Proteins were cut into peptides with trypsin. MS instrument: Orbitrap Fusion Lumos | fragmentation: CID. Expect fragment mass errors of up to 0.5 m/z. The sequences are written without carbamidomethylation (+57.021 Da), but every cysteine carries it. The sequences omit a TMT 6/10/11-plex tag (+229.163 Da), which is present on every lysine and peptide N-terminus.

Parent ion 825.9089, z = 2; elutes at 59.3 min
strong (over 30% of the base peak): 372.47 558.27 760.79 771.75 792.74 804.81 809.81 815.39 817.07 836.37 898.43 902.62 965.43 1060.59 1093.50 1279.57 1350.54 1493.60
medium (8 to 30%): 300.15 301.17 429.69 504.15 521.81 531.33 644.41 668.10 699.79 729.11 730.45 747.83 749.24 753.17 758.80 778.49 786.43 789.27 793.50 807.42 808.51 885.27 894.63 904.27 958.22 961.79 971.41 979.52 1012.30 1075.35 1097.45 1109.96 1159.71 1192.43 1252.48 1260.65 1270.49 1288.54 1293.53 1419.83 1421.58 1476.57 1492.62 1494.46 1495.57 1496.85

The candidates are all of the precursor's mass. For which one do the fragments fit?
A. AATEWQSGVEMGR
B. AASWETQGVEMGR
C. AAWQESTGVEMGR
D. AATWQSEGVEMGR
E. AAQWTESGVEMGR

C, sequence AAWQESTGVEMGR. b and y ions matched in the spectrum: 9 for A, 11 for B, 16 for C, 9 for D and 10 for E.

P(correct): 99%
Ions assigned: b(1) 301.17, b(3) 558.27, y(7) 749.24, b(5) 815.39, prec-H2O++ 817.07, y(8) 836.37, y(9) 965.43, b(8) 1060.59, y(10) 1093.50, b(9) 1159.71, a(10) 1260.65, y(11) 1279.57, b(10) 1288.54, y(12) 1350.54, b(12) 1476.57